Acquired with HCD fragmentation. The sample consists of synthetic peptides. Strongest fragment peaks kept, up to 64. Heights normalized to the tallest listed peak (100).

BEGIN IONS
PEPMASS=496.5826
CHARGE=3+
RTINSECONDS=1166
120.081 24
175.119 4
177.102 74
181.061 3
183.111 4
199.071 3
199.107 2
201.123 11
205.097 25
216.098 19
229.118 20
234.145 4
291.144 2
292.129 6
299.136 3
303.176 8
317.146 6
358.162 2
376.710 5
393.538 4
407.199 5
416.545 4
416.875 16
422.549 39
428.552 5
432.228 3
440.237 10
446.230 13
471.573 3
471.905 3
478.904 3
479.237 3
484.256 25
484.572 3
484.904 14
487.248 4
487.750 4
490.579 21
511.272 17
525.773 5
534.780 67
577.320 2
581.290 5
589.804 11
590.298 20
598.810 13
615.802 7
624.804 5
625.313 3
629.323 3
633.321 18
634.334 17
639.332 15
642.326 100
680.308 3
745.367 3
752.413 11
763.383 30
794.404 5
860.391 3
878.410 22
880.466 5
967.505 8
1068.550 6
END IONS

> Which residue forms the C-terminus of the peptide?
R (arginine).

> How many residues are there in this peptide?
13 residues in total.

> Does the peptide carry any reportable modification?
Nope.

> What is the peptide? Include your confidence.
GFSQTSQLQAHQR (prob. 0.99)

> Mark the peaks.
175.119: y1 | 303.176: y2 | 440.237: y3 | 511.272: y4 | 639.332: y5 | 752.413: y6 | 376.710: y6 2+ | 880.466: y7 | 967.505: y8 | 484.256: y8 2+ | 1068.550: y9 | 534.780: y9 2+ | 598.810: y10 2+ | 642.326: y11 2+ | 428.552: y11 3+ | 205.097: b2 | 292.129: b3 | 432.228: y7-NH3 2+ | 525.773: y9-H2O 2+ | 589.804: y10-H2O 2+ | 590.298: y10-NH3 2+ | 633.321: y11-H2O 2+ | 177.102: a2 | 490.579: precursor-H2O 3+ | 216.098: internal SQ | 299.136: internal SQT-H2O | 317.146: internal SQT | 120.081: immonium F